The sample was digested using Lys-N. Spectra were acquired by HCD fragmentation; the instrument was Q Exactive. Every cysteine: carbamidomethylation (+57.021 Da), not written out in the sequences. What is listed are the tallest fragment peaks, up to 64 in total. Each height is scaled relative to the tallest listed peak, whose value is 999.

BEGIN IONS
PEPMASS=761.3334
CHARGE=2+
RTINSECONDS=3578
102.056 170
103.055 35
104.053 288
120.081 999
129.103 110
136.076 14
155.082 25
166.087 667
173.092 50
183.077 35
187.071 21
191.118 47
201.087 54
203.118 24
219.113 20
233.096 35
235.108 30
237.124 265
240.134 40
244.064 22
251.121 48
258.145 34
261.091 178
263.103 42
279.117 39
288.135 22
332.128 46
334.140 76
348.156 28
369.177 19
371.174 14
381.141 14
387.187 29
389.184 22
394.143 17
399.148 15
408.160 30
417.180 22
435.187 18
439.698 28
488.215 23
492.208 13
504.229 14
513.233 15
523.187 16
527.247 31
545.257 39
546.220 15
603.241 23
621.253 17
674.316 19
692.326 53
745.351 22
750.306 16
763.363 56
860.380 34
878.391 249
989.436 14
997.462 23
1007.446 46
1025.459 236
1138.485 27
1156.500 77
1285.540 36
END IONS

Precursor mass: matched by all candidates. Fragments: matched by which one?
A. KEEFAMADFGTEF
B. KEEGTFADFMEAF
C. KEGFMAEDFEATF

The answer is KEEGTFADFMEAF, option B.

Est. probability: 99%
Marked peaks: 102.056 (immonium E), 104.053 (immonium M), 120.081 (immonium F), 166.087 (y1), 173.092 (EA-CO internal), 183.077 (EA-H2O internal), 187.071 (EG internal), 201.087 (EA internal), 219.113 (y2-H2O), 233.096 (ME-CO internal), 235.108 (DF-CO internal), 237.124 (y2), 240.134 (b2-H2O), 251.121 (FM-CO internal), 258.145 (b2), 261.091 (ME internal), 263.103 (DF internal), 279.117 (FM internal), 332.128 (MEA internal), 334.140 (FAD internal), 348.156 (y3-H2O), 369.177 (b3-H2O), 387.187 (b3), 394.143 (DFM internal), 408.160 (FME internal), 435.187 (EGTF internal), 439.698 (b8++), 504.229 (b9-H2O++), 513.233 (b9++), 523.187 (DFME internal), 527.247 (b5-H2O), 545.257 (b5), 674.316 (b6-H2O), 692.326 (b6), 745.351 (b7-H2O), 763.363 (b7), 860.380 (b8-H2O), 878.391 (b8), 997.462 (a9), 1007.446 (b9-H2O), 1025.459 (b9), 1138.485 (b10-H2O), 1156.500 (b10), 1285.540 (b11)